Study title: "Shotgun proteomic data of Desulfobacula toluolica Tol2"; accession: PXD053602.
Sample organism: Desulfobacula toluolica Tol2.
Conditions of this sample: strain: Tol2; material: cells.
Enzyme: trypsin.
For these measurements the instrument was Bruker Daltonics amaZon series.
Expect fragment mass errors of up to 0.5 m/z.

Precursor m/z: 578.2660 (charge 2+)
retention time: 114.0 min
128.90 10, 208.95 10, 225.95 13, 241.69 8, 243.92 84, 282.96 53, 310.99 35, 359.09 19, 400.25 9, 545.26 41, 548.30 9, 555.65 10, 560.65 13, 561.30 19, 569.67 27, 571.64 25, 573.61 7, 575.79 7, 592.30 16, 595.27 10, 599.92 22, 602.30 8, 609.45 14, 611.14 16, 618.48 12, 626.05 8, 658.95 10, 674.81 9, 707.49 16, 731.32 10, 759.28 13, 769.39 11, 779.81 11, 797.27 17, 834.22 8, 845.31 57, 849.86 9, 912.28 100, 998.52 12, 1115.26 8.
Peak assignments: 243.92 y2 +PK, 359.09 y3 +D, 545.26 y4 +W, 731.32 y5 +W, 845.31 y6 +N, 310.99 b2 +YF, 611.14 b4 +NW, 797.27 b5 +W, 912.28 b6 +D, 282.96 a2
Peptide: YFNWWDPK (0.99)
Precursor error: -0.9 ppm
Share of listed intensity explained: 54%
Backbone bonds with an ion: 5 of 7
Protein: Predicted molybdopterin oxidoreductase, iron-sulfur cluster-binding subunit (TOL2_C18930, K0N831)
Residues: 130-137
Protein's organism: Desulfobacula toluolica
Measured neutral mass: 1154.517 Da
Stretches of unproven order: Y1-F2, P7-K8